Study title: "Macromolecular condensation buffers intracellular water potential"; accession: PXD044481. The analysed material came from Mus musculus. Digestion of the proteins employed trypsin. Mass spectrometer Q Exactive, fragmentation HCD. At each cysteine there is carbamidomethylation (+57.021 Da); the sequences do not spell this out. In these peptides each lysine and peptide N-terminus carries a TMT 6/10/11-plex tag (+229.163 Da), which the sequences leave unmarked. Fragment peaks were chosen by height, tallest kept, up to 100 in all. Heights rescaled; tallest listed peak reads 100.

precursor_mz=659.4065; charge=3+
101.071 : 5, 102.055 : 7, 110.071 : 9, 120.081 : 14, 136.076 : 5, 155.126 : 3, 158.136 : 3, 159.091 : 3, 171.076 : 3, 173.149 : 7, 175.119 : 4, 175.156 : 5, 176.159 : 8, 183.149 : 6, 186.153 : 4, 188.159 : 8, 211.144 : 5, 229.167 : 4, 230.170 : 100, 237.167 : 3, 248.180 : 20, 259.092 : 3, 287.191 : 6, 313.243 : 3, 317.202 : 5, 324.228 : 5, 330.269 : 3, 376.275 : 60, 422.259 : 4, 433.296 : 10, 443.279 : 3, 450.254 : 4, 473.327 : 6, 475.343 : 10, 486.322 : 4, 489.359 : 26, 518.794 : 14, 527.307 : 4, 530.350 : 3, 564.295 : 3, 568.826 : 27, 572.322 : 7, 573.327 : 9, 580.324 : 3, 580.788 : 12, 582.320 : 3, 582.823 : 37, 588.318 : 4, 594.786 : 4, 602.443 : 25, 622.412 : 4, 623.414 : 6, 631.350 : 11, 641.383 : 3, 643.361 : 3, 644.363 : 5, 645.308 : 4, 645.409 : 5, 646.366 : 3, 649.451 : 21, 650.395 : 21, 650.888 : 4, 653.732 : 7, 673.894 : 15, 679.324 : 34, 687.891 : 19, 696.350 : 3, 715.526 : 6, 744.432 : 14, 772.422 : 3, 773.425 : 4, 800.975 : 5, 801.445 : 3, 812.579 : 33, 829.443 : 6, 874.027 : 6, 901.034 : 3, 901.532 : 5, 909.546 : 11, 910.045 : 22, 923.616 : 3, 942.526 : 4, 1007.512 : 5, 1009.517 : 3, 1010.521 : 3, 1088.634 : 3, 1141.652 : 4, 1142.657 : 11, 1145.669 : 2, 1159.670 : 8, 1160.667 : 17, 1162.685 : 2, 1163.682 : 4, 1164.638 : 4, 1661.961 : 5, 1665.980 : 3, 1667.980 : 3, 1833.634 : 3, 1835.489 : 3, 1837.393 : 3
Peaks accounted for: imm. Q at 101.071 | imm. Y at 136.076 | intact tag at 230.170 | b1 at 287.191 | PIL internal at 324.228 | y1 at 376.275 | a2 at 422.259 | b2 at 450.254 | y2 at 489.359 | b5²⁺ at 518.794 | b3 at 564.295 | b6²⁺ at 582.823 | y3 at 602.443 | b7²⁺ at 631.350 | y7²⁺ at 649.451 | precursor-NH3³⁺ at 653.732 | b4 at 679.324 | b8²⁺ at 687.891 | y4 at 715.526 | b9²⁺ at 744.432 | b10²⁺ at 800.975 | y5 at 812.579 | y6-NH3 at 923.616 | b6 at 1164.638
Putative IDs:
1. GYNDKQPILLK, probability 0.99
Modified residues: only the fixed ones
Formula: C83[13C]12H157N18[15N]3O23
Calculated mass: 1975.2075 Da
Matched intensity: 49%
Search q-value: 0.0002
Organism: Mus musculus
Order not shown by the fragments: none